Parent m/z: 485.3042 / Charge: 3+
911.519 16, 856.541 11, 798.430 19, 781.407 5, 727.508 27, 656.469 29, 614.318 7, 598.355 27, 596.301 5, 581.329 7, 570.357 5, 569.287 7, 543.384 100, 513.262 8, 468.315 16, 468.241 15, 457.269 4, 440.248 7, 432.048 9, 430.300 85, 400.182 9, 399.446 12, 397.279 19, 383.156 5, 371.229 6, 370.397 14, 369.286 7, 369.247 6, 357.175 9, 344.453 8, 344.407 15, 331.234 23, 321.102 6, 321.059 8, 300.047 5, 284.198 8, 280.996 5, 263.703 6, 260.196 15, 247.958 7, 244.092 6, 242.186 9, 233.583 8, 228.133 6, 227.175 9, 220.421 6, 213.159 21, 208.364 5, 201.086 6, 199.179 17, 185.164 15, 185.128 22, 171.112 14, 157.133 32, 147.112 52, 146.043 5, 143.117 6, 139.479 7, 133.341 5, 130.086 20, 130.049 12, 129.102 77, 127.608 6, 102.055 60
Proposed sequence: LKENLEALLVALK
ID confidence: very high
Alternative assignments: nothing close
Mods: none
Explained intensity: 78%
Cleavages seen: 10 of 12
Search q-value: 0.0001
From protein: Large ribosomal subunit protein uL1 (rplA, P0A7L2)
Location: 185-197
Stretches of unproven order: L1-K2, N4-L5
Fragment assignments:
147.112: y1
260.196: y2
331.234: y3
430.300: y4
543.384: y5
656.469: y6
727.508: y7
856.541: y8
242.186: b2
371.229: b3
598.355: b5
798.430: b7
911.519: b8
129.102: y1-H2O
130.086: y1-NH3
468.241: b4-NH3
581.329: b5-NH3
781.407: b7-NH3
570.357: a5
143.117: int. VA-CO
157.133: int. AL-CO
171.112: int. VA
185.128: int. AL
185.164: int. LV-CO
199.179: int. LL-CO
201.086: int. EA
213.159: int. LV
227.175: int. LL
228.133: int. NL
244.092: int. EN
284.198: int. LVA
357.175: int. ENL
397.279: int. ALLV
102.055: imm. E

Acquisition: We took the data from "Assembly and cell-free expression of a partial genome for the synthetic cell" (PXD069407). Conditions of this sample: material: cell-free expression reaction (PURE system); time: 16 h at 37 °C; extract: tryptic digest. Digestion enzyme: trypsin. Which instrument? Q Exactive.